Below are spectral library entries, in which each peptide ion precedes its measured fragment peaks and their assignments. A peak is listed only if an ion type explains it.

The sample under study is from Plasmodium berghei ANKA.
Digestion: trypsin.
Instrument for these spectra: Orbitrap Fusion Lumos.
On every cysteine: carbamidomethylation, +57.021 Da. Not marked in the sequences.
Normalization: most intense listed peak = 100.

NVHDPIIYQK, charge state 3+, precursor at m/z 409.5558
129.102;100% = y1-H2O
130.086;35% = y1-NH3
136.076;78% = immonium Y
147.113;58% = y1
186.124;23% = a2
257.162;47% = y2-H2O
258.146;88% = y2-NH3
275.172;41% = y2
333.169;20% = b3-H2O
351.179;21% = b3
405.213;16% = internal IYQ
438.236;98% = y3
449.180;12% = b4-NH3
466.206;77% = b4
546.231;14% = b5-NH3
551.321;88% = y4
563.258;55% = b5
676.343;25% = b6
Probability correct: 99%

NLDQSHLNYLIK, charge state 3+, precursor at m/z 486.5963
129.102;42% = y1-H2O
130.087;29% = y1-NH3
136.076;33% = immonium Y
147.113;62% = y1
200.140;100% = a2
228.135;20% = b2
244.094;9% = internal DQ
260.198;30% = y2
373.281;11% = y3
391.198;11% = internal LNY
494.286;18% = y8++
536.346;10% = y4
549.807;32% = y9-NH3++
615.830;29% = y10++
616.331;31% = y10++ isotope
650.392;21% = y5
695.313;15% = b6
763.474;20% = y6
900.533;12% = y7
987.559;15% = y8
Probability correct: 99%

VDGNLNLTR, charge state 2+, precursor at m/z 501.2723
175.119;20% = y1
187.108;26% = a2
215.103;31% = b2
228.135;6% = internal NL
272.124;8% = b3
276.168;17% = y2
287.100;7% = internal DGN
389.252;22% = y3
503.295;55% = y4
616.379;38% = y5
730.419;12% = y6
770.419;10% = y7-NH3
787.444;96% = y7
885.446;13% = y8-NH3
902.471;100% = y8
Probability correct: 99%